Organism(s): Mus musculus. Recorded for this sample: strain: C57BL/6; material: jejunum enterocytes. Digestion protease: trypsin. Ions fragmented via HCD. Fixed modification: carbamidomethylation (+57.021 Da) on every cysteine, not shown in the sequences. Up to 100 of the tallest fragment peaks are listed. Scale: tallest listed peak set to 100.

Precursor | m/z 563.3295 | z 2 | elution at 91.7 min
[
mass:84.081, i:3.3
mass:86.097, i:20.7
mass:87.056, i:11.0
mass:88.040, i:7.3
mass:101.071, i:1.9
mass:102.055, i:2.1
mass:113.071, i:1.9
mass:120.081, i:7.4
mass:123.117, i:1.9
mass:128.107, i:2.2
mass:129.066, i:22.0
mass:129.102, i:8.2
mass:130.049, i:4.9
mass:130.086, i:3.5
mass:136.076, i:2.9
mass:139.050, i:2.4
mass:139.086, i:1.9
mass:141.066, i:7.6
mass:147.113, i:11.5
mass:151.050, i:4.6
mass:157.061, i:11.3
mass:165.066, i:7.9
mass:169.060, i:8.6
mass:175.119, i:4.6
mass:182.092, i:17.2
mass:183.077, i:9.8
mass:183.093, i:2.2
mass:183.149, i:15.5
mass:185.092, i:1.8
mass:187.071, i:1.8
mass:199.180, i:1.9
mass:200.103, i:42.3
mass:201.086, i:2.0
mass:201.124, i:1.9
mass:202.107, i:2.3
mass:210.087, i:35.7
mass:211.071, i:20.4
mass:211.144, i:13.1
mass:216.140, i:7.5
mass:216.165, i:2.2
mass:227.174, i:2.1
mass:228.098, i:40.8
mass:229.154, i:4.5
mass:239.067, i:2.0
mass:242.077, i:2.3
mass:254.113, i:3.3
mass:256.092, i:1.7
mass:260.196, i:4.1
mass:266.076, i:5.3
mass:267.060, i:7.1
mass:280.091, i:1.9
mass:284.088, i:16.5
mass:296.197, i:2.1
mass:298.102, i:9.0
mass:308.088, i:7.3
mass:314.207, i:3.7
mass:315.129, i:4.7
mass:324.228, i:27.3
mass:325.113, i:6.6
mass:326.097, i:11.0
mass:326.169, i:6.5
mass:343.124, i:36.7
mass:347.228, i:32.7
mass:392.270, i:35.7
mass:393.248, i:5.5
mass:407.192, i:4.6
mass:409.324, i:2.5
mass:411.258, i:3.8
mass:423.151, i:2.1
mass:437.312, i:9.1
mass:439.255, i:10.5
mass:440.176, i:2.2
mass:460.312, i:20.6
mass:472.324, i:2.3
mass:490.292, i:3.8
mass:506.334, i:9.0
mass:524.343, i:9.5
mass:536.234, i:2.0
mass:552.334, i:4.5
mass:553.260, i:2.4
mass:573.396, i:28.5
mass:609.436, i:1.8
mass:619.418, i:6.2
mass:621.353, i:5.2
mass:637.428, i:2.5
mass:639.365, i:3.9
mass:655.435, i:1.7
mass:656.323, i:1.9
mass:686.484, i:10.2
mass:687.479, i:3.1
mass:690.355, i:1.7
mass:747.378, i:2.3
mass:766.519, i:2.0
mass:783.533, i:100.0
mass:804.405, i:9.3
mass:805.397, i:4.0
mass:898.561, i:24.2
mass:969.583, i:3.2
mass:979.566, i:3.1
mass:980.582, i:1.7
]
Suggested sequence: [Acetyl]-NADPILISLK (0.45)
Annotated peaks:
  147.11 y1
  260.20 y2
  347.23 y3
  460.31 y4
  573.40 y5
  686.48 y6
  783.53 y7
  392.27 y7++
  898.56 y8
  157.06 b1
  228.10 b2
  343.12 b3
  440.18 b4
  553.26 b5
  129.10 y1-H2O
  130.09 y1-NH3
  210.09 b2-H2O
  211.07 b2-NH3
  325.11 b3-H2O
  326.10 b3-NH3
  423.15 b4-NH3
  536.23 b5-NH3
  129.07 a1
  200.10 a2
  315.13 a3
  183.15 internal PI-CO
  187.07 internal AD
  199.18 internal IL-CO
  201.12 internal IS
  211.14 internal PI
  227.17 internal IL
  296.20 internal LIS-H2O
  314.21 internal LIS
  324.23 internal PIL
  326.17 internal DPI
  437.31 internal PILI
  439.26 internal DPIL
  524.34 internal PILIS
  637.43 internal PILISL
  84.08 imm(K-NH3)
  86.10 imm(L/I)
  87.06 imm(N)
  88.04 imm(D)